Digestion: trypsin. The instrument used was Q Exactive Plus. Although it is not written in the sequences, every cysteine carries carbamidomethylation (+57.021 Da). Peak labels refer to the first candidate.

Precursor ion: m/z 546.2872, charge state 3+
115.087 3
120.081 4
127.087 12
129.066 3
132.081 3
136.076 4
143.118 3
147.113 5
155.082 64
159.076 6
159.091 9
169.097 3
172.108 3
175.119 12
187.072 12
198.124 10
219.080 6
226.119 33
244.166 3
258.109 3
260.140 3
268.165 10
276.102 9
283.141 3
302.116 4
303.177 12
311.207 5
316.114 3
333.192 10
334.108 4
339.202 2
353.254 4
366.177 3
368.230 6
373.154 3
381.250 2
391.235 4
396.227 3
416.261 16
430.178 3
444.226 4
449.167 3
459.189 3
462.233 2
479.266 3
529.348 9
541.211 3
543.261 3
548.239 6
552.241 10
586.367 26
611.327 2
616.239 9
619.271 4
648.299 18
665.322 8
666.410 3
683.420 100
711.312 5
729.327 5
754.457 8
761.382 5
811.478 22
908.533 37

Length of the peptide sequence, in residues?
Residues: 18.

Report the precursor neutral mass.
A neutral mass of 1635.840 Da follows from (m/z − 1.00728) × 3.

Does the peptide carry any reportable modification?
Yes. To report: oxidation on M3.

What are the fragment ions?
683.420	y7
155.082	internal-GP
908.533	y10
226.119	internal-GPA
586.367	y6
811.478	y9
416.261	y4
187.072	b2
303.177	y3
127.087	internal-GP-CO
175.119	y1
268.165	internal-GIP
552.241	b7-CH4SO
616.239	b7
529.348	y5
665.322	b8-CH4SO
754.457	y8
159.076	a2
711.312	b8-H2O
729.327	b8
302.116	internal-M(+15.99)GP
334.108	b3
169.097	internal-PA
129.066	internal-AG
283.141	internal-GPAG
373.154	internal-M(+15.99)GPA
541.211	b6-H2O
339.202	internal-PAGI
381.250	internal-PGLI

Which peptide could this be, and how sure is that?
GEM(+15.99)GPAGIPGAPGLIGAR (0.99)
Probably co-isolated: M(+15.99)ATEVAADALGEEWK (3+, m/z 546.26): y1 147.113, b2 219.080, y2 333.192, b4 449.167, y3 462.233, b5 548.239, b6 619.271, y5 648.299, y6 761.382